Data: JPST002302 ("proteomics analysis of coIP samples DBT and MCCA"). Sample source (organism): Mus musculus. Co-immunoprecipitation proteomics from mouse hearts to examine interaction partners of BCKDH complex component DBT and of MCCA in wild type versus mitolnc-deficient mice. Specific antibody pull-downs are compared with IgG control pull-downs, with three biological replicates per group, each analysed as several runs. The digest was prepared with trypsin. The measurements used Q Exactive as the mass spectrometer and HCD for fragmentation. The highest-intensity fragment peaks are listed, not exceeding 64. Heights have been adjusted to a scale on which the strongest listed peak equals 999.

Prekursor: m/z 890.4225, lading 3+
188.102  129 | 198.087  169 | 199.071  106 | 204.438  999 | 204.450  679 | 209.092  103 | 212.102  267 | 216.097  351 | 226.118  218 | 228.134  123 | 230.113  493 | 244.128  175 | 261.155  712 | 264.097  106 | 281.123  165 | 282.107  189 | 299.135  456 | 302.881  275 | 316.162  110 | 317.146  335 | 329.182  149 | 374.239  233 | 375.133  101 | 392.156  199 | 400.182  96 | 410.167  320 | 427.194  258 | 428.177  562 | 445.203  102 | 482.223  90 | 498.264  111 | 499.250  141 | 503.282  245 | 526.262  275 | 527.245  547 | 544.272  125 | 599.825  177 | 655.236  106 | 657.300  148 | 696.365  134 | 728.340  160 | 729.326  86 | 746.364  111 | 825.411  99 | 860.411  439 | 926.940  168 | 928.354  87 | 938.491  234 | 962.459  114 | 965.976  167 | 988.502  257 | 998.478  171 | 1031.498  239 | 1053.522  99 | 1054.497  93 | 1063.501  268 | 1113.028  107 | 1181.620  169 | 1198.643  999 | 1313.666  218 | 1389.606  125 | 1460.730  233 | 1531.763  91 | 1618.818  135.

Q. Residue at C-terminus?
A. Lysine [K].

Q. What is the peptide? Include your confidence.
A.
1. QSTQVMAASM[Oxidation]SAFDPLKNQDEINK (0.99)

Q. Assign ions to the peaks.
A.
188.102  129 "a2" | 198.087  169 "b2-H2O" | 199.071  106 "b2-NH3" | 204.438  999 "?" | 204.450  679 "?" | 209.092  103 "?" | 212.102  267 "internal TQ-H2O" | 216.097  351 "b2" | 226.118  218 "?" | 228.134  123 "internal QV" | 230.113  493 "internal TQ" | 244.128  175 "y2-NH3" | 261.155  712 "y2" | 264.097  106 "?" | 281.123  165 "?" | 282.107  189 "?" | 299.135  456 "b3-H2O" | 302.881  275 "?" | 316.162  110 "?" | 317.146  335 "b3" | 329.182  149 "internal TQV" | 374.239  233 "y3" | 375.133  101 "?" | 392.156  199 "?" | 400.182  96 "?" | 410.167  320 "?" | 427.194  258 "b4-H2O" | 428.177  562 "b4-NH3" | 445.203  102 "b4" | 482.223  90 "?" | 498.264  111 "?" | 499.250  141 "?" | 503.282  245 "y4" | 526.262  275 "b5-H2O" | 527.245  547 "b5-NH3" | 544.272  125 "b5" | 599.825  177 "y10(2+)" | 655.236  106 "?" | 657.300  148 "b6-H2O" | 696.365  134 "internal PLKNQD" | 728.340  160 "b7-H2O" | 729.326  86 "b7-NH3" | 746.364  111 "?" | 825.411  99 "?" | 860.411  439 "y7" | 926.940  168 "y16(2+)" | 928.354  87 "?" | 938.491  234 "?" | 962.459  114 "b18(2+)" | 965.976  167 "?" | 988.502  257 "y8" | 998.478  171 "?" | 1031.498  239 "y19-CH4SO(2+)" | 1053.522  99 "?" | 1054.497  93 "y19-H2O(2+)" | 1063.501  268 "y19(2+)" | 1113.028  107 "y20(2+)" | 1181.620  169 "y10-NH3" | 1198.643  999 "y10" | 1313.666  218 "y11" | 1389.606  125 "?" | 1460.730  233 "y12" | 1531.763  91 "y13" | 1618.818  135 "y14".

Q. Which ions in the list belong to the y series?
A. y2, y3, y4, y7, y8, y10, y11, y12, y13, y14, y16, y19 and y20.

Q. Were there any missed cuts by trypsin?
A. Cleavage did not occur after K17; the total is 1.

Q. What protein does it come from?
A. TFG protein (Tfg, Q9Z1A1), residues 157 to 180.